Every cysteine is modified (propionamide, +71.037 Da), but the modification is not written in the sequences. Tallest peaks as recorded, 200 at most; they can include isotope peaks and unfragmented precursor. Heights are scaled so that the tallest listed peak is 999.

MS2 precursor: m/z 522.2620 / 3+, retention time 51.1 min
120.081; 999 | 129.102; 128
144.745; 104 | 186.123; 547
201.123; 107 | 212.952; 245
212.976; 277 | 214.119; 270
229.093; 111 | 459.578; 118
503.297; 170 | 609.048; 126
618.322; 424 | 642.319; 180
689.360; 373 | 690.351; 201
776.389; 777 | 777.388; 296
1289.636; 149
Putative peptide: NVSLNNFSADQVTR
Conf.: almost certain
Other contenders: none close
Modifications: none
Monoisotopic mass: 1563.7641 Da
Precursor mass error: +0.0 ppm
Backbone bonds with an ion: 7 of 13
Neutral mass: 1563.764 Da
Annotation: F immonium 120.08 | y7 776.39 | a2 186.12 | y5 618.32 | y6 689.36 | y7 isotope 777.39 | b2 214.12 | b6 642.32 | y4 503.30 | b12 1289.64 | internal-NN 229.09 | internal-SL 201.12

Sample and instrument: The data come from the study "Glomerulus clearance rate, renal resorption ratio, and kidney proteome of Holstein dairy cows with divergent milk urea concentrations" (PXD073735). The biological material was derived from Bos taurus. Conditions of this sample: strain: German Holstein; material: kidney cortex and medulla; medium: total mixed ration, 15% crude protein. Digestion was done with trypsin. The data come from Q Exactive HF.